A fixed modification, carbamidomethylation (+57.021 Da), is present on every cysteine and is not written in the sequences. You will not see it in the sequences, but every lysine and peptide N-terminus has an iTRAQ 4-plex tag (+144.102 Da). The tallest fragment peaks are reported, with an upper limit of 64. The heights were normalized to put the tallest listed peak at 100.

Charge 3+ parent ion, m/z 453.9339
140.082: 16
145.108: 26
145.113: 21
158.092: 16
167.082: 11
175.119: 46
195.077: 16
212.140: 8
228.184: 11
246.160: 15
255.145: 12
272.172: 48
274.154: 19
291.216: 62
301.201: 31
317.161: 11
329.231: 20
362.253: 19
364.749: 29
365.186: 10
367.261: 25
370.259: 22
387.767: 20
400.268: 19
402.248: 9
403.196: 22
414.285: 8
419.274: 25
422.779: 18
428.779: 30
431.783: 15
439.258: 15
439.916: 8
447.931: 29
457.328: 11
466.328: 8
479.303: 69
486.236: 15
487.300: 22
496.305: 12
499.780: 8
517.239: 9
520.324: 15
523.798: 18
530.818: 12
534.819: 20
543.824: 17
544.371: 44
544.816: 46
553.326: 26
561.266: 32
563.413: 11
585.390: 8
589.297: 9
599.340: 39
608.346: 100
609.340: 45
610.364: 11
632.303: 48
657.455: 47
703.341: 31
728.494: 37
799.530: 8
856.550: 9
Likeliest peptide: EETGAALKPR
How sure: confident
Theoretical neutral mass: 1358.7761 Da; Share of listed intensity explained: 51%; Bonds covered: 9 of 9; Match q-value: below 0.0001; Protein's organism: Homo sapiens; Neutral mass: 1358.780 Da
Annotated peaks: 158.09 is y1-NH3 | 175.12 is y1 | 246.16 is a1 | 255.15 is y2-NH3 | 272.17 is y2 | 274.15 is b1 | 329.23 is y4²⁺ | 364.75 is y5²⁺ | 370.26 is int(KP) | 400.27 is y6²⁺ | 403.20 is b2 | 428.78 is y7²⁺ | 447.93 is p-H2O³⁺ | 457.33 is int(ALK) | 479.30 is y8²⁺ | 486.24 is b3-H2O | 534.82 is y9-H2O²⁺ | 543.82 is y9²⁺ | 544.37 is y3 | 544.82 is b8²⁺ | 561.27 is b4 | 632.30 is b5 | 657.46 is y4 | 703.34 is b6 | 728.49 is y5 | 799.53 is y6 | 856.55 is y7

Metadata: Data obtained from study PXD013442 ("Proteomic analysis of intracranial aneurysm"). Sample from Homo sapiens. Recorded for this sample: material: brain vessel tissue; groups in itraq mix: control and three intracranial aneurysm subgroups (pooled). Protein cleavage by trypsin. Tandem mass spectra were obtained on LTQ Orbitrap by means of HCD fragmentation.